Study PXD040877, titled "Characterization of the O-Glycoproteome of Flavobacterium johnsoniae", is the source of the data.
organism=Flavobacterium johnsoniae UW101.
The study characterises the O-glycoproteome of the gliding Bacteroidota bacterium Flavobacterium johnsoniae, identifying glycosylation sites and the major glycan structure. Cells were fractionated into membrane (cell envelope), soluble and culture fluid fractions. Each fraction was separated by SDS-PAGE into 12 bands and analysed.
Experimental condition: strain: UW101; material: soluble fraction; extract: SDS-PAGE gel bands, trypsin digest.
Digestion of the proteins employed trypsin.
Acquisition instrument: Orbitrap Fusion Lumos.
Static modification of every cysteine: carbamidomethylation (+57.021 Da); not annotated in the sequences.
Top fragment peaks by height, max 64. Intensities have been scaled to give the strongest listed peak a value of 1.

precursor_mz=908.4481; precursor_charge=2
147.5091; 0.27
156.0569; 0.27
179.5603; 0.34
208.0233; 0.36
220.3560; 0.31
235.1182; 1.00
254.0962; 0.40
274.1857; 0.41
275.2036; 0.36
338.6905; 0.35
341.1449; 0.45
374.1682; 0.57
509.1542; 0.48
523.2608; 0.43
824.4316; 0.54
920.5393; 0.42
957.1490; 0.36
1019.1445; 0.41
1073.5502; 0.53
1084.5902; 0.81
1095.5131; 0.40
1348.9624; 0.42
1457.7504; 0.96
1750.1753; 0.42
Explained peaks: 274.1857: y2 | 341.1449: b3-H2O | 374.1682: PFE internal | 523.2608: y4-NH3 | 824.4316: y7 | 1084.5902: y9 | 1457.7504: y12
ID: DKDPFEFINAVHEVR
Reliability: 0.90
Formula: C82H122N22O25
Mass error: -7.4 ppm
Bonds covered: 4 of 14
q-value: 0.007
Order not fixed by the main ion series: D1-D3, P4-E6, F7-I8, N9-E13, V14-R15